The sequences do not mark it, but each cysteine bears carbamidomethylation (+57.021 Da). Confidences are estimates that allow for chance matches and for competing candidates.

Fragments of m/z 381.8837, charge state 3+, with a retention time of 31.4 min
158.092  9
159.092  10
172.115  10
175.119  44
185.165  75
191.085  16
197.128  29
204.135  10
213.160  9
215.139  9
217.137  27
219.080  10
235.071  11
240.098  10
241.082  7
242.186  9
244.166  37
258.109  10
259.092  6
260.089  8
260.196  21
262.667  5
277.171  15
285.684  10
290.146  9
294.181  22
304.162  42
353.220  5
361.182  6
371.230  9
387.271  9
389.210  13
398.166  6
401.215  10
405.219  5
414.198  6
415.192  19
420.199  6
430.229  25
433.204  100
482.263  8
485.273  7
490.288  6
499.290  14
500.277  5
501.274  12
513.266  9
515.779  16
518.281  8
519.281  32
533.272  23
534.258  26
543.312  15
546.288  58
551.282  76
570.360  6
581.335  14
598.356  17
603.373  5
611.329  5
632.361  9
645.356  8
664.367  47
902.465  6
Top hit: LKEQVIEER (0.99)
Molecular formula: C49H86N14O17 | Calculated monoisotopic mass: 1142.6295 Da | Intensity explained: 34% | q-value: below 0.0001 | Source protein: Trigger factor (tig, O67358) | Order not fixed by the main ion series: none
Peak annotations:
  175.119 y1+
  304.162 y2+
  433.204 y3+
  546.288 y4+
  645.356 y5+
  902.465 y7+
  515.779 y8++
  242.186 b2+
  371.230 b3+
  499.290 b4+
  598.356 b5+
  158.092 y1-NH3+
  415.192 y3-H2O+
  353.220 b3-H2O+
  482.263 b4-NH3+
  581.335 b5-NH3+
  570.360 a5+
  485.273 internal KEQV

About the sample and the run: organism=Aquifex aeolicus. Recorded for this sample: strain: VF5; material: cells; medium: SME mineral medium with thiosulfate under H2/CO2; time: late exponential phase; extract: total protein extract (5% SDS), S-Trap digestion. The peptides result from digestion with trypsin. How were the spectra acquired? On Q Exactive, using HCD.